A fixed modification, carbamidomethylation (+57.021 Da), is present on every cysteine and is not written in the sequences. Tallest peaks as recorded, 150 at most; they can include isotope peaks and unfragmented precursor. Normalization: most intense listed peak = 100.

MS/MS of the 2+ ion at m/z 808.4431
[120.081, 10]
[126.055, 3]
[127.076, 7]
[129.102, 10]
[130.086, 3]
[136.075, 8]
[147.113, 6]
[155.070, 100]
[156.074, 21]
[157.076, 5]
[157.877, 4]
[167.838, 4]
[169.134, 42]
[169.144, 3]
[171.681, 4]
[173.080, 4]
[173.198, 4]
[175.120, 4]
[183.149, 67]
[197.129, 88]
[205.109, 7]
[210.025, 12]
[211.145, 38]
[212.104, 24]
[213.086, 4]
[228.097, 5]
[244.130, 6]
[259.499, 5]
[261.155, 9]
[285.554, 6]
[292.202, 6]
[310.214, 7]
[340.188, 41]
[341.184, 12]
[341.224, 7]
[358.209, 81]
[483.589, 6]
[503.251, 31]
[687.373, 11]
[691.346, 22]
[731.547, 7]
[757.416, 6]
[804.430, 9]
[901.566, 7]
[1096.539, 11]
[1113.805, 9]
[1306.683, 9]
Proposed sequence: VPLPIEYLAFDPNK
Conf.: very high, 99%
Elemental formula: C78H118N16O21 | Calculated mass: 1614.8657 Da | Share of listed intensity explained: 70% | Bond coverage: 8 of 13 | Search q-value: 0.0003 | Organism: Glycine max | Observed mass: 1614.872 Da | Residues whose order the peaks leave open: V1-P2, P4-I5, E6-Y7, A9-D11
Ions assigned:
120.081: imm(F)
129.102: y(1)-18
130.086: y(1)-17
136.075: imm(Y)
147.113: y(1)
169.134: a(2)
183.149: internal PL-28
197.129: b(2)
211.145: internal PL
212.104: internal PN
213.086: internal DP
244.130: y(2)-17
261.155: y(2)
292.202: b(3)-18
310.214: b(3)
340.188: internal PIE
341.184: y(3)-17
358.209: y(3)
503.251: internal PIEY
687.373: internal PIEYLA
691.346: y(6)
804.430: y(7)
1096.539: y(9)
1306.683: y(11)

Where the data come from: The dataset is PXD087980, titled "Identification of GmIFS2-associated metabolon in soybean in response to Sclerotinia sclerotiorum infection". Sample: Glycine max. Sample conditions: strain: Williams 82; material: stem; genotype: GmIFS2-YFP transgenic; treatment: Sclerotinia sclerotiorum infection; extract: anti-GFP co-immunoprecipitation. Protein digestion was performed with trypsin. Source instrument: Q Exactive.